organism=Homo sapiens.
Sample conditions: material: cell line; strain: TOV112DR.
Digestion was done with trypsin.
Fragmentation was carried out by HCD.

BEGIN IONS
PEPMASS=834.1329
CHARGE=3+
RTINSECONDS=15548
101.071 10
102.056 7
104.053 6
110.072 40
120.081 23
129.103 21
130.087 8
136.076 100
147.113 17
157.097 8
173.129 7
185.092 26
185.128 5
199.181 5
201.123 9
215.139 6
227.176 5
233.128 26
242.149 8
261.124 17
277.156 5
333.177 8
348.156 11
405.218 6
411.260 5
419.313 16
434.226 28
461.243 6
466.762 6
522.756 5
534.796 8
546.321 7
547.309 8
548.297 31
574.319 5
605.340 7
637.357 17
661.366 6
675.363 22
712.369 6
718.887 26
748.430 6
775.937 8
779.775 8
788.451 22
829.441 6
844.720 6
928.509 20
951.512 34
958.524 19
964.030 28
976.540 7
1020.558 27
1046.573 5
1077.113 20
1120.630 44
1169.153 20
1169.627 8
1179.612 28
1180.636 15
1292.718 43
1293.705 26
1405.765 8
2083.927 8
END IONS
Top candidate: YPSLLAVVDHLLDIYIQLTGEK
P(correct): 99%
Alternatives: none in contention
Mods: none | Elemental formula: C117H186N26O34 | Precursor mass error: +5.8 ppm | Matched intensity: 80% | Backbone bonds with an ion: 19 of 21 | Measured neutral mass: 2499.377 Da | Residues the ladder does not order: G20-E21
Fragment assignments:
imm Q: 101.071
imm E: 102.056
imm H: 110.072
y_1-H2O+: 129.103
y_1-NH3+: 130.087
imm Y: 136.076
y_1+: 147.113
int. PS-CO: 157.097
int. SL-CO: 173.129
int. PS: 185.092
int. LA: 185.128
int. LL-CO: 199.181
int. SL: 201.123
int. LT: 215.139
int. LL: 227.176
a_2+: 233.128
int. IQ: 242.149
b_2+: 261.124
int. IY: 277.156
y_3+: 333.177
b_3+: 348.156
int. PSLL: 411.260
y_4+: 434.226
b_4+: 461.243
y_5+: 547.309
b_10++: 548.297
b_5+: 574.319
y_6+: 675.363
b_13++: 718.887
y_21+++: 779.775
y_7+: 788.451
y_14++: 829.441
y_16++: 928.509
y_8+: 951.512
b_9+: 958.524
y_17++: 964.030
y_18++: 1020.558
y_9-H2O+: 1046.573
y_19++: 1077.113
y_20++: 1120.630
y_21++: 1169.153
y_10+: 1179.612
y_11+: 1292.718